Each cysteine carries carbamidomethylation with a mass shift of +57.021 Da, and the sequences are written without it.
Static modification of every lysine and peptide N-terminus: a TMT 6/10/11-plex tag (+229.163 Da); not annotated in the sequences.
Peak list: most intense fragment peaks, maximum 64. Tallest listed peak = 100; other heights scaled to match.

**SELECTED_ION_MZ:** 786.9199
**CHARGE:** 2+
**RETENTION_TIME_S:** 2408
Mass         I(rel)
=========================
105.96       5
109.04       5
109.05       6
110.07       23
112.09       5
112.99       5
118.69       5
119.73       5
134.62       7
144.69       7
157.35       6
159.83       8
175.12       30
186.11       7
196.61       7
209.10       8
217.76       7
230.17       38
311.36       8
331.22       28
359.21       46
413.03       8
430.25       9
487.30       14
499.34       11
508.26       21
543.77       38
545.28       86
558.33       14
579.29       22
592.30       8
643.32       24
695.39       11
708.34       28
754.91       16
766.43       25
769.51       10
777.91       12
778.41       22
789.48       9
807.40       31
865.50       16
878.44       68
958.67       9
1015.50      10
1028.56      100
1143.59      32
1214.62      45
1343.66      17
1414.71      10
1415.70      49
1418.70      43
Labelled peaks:
175.12: y1 +R
487.30: y4 +AQL
558.33: y5 +A
695.39: y6 +H
766.43: y7 +A
865.50: y8 +V
1028.56: y9 +Y
1143.59: y10 +D
1214.62: y11 +A
359.21: b1 +E
430.25: b2 +A
545.28: b3 +D
708.34: b4 +Y
807.40: b5 +V
878.44: b6 +A
1015.50: b7 +H
508.26: b7^2
543.77: b8^2 +A
579.29: b9^2 +A
643.32: b10^2 +Q
331.22: a1
777.91: precursor-H2O^2
778.41: precursor-NH3^2
209.10: int(AH)
110.07: imm H
112.09: imm R-NH3
230.17: tag ion
Hits:
- EADYVAHAAQLR (prob. 99%)
Modifications: only the fixed ones; Theoretical neutral mass: 1571.8259 Da; Mass error: -0.4 ppm; Backbone bonds with an ion: 11 of 11; From protein: Heme-binding protein 1 (HEBP1, A0ABI7ZAW6); Location: 217-228; Measured neutral mass: 1571.825 Da

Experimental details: The sample was taken from Felis catus. Sample details: material: kidney cortex. The digesting enzyme was trypsin. Which instrument? Orbitrap Fusion Lumos.